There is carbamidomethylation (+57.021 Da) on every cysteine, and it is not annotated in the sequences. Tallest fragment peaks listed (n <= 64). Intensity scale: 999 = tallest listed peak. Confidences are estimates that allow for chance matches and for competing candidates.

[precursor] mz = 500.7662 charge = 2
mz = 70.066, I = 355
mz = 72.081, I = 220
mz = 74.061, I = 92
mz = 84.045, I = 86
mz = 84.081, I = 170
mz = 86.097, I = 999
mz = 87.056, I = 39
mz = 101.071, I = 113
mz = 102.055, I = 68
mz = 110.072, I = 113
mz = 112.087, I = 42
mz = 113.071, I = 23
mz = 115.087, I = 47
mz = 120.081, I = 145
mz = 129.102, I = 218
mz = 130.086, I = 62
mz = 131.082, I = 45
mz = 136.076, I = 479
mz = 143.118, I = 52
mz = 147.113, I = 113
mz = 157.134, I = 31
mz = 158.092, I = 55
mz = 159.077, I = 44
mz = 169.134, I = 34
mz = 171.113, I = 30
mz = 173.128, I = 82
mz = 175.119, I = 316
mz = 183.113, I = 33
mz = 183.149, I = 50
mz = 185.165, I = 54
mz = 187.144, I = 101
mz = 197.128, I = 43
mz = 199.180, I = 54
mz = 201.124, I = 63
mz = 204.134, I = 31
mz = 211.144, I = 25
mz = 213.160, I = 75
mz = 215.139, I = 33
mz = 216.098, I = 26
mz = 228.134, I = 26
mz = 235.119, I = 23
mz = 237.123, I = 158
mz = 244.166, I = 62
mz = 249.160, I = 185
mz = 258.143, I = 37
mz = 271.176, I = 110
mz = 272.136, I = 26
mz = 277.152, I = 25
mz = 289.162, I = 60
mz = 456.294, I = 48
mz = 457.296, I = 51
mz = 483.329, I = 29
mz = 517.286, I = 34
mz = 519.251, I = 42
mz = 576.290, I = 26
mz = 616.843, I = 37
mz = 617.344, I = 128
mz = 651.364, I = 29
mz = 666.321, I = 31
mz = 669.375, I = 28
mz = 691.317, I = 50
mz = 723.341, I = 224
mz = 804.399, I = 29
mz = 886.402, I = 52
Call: VPLDVACAR
Reliability: 0.98
Modified residues: only the fixed ones
Elemental formula: C42H73N13O13S
Calculated monoisotopic mass: 999.5172 Da
Precursor mass error: +0.7 ppm
Explained intensity: 35%
Bond coverage: 4 of 8
Observed mass: 999.518 Da
Order not fixed by the main ion series: V1-P2, V5-A8
Fragment matches: 86.097 [immonium L/I], 70.066 [immonium P], 175.119 [y1], 72.081 [immonium V], 158.092 [y1-NH3], 691.317 [y6], 197.128 [b2], 112.087 [immonium R-NH3], 169.134 [a2], 804.399 [y7], 576.290 [y5]

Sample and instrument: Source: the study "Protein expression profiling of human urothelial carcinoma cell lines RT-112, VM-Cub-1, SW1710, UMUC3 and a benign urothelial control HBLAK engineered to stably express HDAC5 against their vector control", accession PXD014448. The sample is from Homo sapiens. The proteins had been digested by trypsin. MS2 spectra: HCD, acquired on Q Exactive.